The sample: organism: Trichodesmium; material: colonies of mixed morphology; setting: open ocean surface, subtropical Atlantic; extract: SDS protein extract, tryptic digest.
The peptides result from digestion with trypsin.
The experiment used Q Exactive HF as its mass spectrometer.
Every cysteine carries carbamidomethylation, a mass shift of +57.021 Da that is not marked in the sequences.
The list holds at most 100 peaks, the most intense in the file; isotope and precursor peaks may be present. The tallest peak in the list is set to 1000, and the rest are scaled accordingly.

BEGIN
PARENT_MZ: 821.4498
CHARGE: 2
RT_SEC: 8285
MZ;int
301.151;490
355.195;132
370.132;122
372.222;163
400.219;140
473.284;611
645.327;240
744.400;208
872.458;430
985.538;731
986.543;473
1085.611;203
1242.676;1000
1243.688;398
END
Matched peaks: none made
Candidates: unknown